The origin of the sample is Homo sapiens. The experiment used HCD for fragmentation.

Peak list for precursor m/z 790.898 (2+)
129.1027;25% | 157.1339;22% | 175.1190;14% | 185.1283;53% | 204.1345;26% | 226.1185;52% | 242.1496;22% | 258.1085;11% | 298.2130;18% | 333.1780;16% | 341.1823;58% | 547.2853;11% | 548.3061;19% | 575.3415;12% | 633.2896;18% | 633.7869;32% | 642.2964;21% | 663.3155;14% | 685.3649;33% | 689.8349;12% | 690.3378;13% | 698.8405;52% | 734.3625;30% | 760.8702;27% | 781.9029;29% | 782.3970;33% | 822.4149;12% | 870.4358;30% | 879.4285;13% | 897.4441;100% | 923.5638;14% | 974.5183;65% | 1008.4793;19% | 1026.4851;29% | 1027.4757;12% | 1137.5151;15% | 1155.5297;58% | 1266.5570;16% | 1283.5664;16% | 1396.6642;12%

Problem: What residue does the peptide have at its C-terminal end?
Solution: Lysine, symbol K.

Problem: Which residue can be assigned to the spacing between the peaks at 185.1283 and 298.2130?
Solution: The residue matching the gap of 113.0847 is leucine or isoleucine (L/I), residue mass 113.0841.

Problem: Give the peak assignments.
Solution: 204.1345 y2 +GK, 333.1780 y3 +E, 548.3061 y5 +SK, 685.3649 y6 +H, 897.4441 y8 +PD, 1026.4851 y9 +E, 1155.5297 y10 +E, 642.2964 y11^2 +Q, 1396.6642 y12 +L, 698.8405 y12^2, 734.3625 y13^2 +A, 185.1283 b2 +LA, 298.2130 b3 +L, 129.1027 y1-H2O, 879.4285 y8-H2O, 1008.4793 y9-H2O, 1137.5151 y10-H2O, 1266.5570 y11-NH3, 633.2896 y11-H2O^2, 633.7869 y11-NH3^2, 689.8349 y12-H2O^2, 157.1339 a2, 781.9029 prec-H2O^2, 242.1496 internal LQ, 258.1085 internal QE, 690.3378 y12-H2O^2 iso1

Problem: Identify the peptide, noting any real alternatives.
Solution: LALQEEPDHSKEGK, probability 0.99

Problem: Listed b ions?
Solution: b2 and b3.

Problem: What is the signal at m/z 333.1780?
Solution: m/z 333.1780 is y3: the last 3 residues (EGK), charge 1+.